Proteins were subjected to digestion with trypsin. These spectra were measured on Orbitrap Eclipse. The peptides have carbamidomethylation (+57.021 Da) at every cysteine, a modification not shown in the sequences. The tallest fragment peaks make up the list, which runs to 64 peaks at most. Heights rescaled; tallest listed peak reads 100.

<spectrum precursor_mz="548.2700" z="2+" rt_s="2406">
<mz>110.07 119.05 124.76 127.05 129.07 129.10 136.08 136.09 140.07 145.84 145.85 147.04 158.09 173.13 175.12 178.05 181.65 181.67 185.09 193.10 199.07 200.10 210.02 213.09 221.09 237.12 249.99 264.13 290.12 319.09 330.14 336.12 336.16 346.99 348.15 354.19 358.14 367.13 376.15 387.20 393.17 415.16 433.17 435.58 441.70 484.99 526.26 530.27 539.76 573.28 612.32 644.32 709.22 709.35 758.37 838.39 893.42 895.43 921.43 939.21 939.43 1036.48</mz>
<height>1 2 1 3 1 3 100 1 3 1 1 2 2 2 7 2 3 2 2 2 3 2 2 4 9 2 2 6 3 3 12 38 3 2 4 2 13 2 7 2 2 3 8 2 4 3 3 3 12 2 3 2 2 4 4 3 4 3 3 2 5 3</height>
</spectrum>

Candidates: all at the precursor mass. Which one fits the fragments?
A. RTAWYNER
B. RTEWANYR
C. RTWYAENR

Pick B, RTEWANYR. b and y ions with a match: 4 for A, 9 for B and 4 for C.

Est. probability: 0.99
Peak annotations: y1 175.12, y5 709.35, y6 838.39, y7 939.43, b3 387.20, b4 573.28, b5 644.32, b6 758.37, b7 921.43, y1-NH3 158.09, precursor-NH3²⁺ 539.76, imm(Y) 136.08